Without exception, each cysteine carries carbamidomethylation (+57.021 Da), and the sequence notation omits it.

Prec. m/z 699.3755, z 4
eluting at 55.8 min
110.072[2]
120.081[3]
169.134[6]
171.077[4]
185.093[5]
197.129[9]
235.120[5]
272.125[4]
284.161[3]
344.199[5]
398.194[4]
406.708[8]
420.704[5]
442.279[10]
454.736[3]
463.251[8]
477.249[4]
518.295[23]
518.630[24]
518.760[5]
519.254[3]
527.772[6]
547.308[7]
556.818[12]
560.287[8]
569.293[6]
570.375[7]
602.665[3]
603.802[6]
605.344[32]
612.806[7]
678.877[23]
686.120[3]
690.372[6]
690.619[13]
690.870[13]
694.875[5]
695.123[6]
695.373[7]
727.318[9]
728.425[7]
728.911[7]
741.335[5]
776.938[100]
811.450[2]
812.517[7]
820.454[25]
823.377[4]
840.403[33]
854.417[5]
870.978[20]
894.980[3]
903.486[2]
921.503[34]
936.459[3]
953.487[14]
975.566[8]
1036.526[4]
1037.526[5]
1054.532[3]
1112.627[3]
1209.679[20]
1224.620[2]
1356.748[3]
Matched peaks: [(442.279, "y4"), (570.375, "y5"), (975.566, "y8"), (1112.627, "y9"), (556.818, "y9(2+)"), (1209.679, "y10"), (605.344, "y10(2+)"), (1356.748, "y11"), (678.877, "y11(2+)"), (776.938, "y13(2+)"), (518.295, "y13(3+)"), (820.454, "y14(2+)"), (547.308, "y14(3+)"), (870.978, "y15(2+)"), (921.503, "y16(2+)"), (727.318, "b6"), (840.403, "b7"), (420.704, "b7(2+)"), (953.487, "b8"), (477.249, "b8(2+)"), (1054.532, "b9"), (527.772, "b9(2+)"), (811.450, "y14-18(2+)"), (823.377, "b7-17"), (936.459, "b8-17"), (1036.526, "b9-18"), (519.254, "b9-17(2+)"), (569.293, "b10-18(2+)"), (612.806, "b11-18(2+)"), (694.875, "precursor-18(4+)"), (695.123, "precursor-17(4+)"), (169.134, "PV-28 internal"), (185.093, "SP internal"), (197.129, "PV internal"), (235.120, "PH internal"), (284.161, "SPV internal"), (344.199, "PVF internal"), (110.072, "immonium H"), (120.081, "immonium F"), (518.630, "y13(3+) isotope"), (695.373, "precursor-17(4+) isotope"), (1037.526, "b9-18 isotope")]
Possible identities: {"VDNHFNLLTTSPVFPHYIEKPLGR": "99%"}
Precursor mass error: +4.5 ppm; Neutral mass: 2793.473 Da

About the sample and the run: Organism of origin: Homo sapiens. Enzyme used for proteolysis: trypsin. Precursors were fragmented using HCD.